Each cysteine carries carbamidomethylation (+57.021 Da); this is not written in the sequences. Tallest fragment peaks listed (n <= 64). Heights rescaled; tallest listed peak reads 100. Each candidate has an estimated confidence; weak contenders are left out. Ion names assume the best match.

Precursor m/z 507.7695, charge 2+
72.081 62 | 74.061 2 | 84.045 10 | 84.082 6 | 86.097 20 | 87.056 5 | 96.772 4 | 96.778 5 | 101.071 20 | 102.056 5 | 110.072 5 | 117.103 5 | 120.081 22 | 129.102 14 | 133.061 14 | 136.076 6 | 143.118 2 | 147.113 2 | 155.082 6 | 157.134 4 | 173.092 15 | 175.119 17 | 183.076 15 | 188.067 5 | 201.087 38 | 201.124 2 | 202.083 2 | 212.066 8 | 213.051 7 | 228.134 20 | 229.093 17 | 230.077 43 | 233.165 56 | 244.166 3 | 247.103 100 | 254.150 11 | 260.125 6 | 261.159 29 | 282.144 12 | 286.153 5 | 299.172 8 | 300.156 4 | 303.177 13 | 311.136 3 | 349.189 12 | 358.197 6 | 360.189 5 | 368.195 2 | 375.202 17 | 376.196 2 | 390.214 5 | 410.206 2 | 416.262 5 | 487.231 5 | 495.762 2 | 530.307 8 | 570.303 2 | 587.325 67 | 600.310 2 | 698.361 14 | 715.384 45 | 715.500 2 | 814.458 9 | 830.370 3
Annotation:
175.119 → y1
303.177 → y2
416.262 → y3
530.307 → y4
587.325 → y5
715.384 → y6
358.197 → y6^2
814.458 → y7
201.087 → b2
300.156 → b3
286.153 → y2-NH3
570.303 → y5-NH3
698.361 → y6-NH3
183.076 → b2-H2O
282.144 → b3-H2O
410.206 → b4-H2O
102.056 → a1
173.092 → a2
228.134 → int VQ
299.172 → int AVQ
72.081 → immonium V
84.045 → immonium E-H2O
86.097 → immonium L/I
87.056 → immonium N
101.071 → immonium Q
Best hit: EAVQGNIQR
Est. probability: 99%
Error: -0.9 ppm
Explained intensity: 49%
Peptide ends: one end was not made by the enzyme
Stretches of unproven order: E1-A2

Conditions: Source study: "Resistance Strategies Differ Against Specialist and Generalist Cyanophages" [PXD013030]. Conditions of this sample: organism: Synechococcus; treatment: cyanophage infection. The proteins had been digested by trypsin. Spectra were recorded on Q Exactive using HCD fragmentation.